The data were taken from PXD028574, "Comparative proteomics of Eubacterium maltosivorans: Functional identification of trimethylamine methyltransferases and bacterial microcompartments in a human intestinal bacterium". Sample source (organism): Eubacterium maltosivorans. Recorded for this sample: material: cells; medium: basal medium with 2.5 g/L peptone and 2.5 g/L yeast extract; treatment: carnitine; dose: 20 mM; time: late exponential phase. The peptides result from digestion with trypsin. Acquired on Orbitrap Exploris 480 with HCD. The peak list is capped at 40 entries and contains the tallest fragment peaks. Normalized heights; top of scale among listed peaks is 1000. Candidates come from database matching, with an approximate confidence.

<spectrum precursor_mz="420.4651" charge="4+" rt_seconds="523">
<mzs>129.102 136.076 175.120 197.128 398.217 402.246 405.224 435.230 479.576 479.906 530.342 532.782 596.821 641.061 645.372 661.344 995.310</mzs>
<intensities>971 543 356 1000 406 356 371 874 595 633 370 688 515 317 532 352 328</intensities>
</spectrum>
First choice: ELDEKGQAYDKNIR
Probability: 0.99
Molecular formula: C71H115N21O26
Mass error: -0.5 ppm
Share of listed intensity explained: 58%
Cleavages seen: 8 of 13
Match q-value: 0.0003
Protein: Phosphoenolpyruvate-protein phosphotransferase (ptsP, A0A4P9CE02)
Protein positions: 411-424
Taxon: Eubacterium maltosivorans
Neutral mass: 1677.831 Da
Annotated peaks: [(136.076, "Imm-Y"), (175.120, "y1"), (398.217, "y10^3"), (402.246, "y3"), (479.576, "y12^3"), (479.906, "y12^3 13C"), (530.342, "y4"), (532.782, "y9^2"), (596.821, "y10^2"), (645.372, "y5"), (661.344, "y11^2")]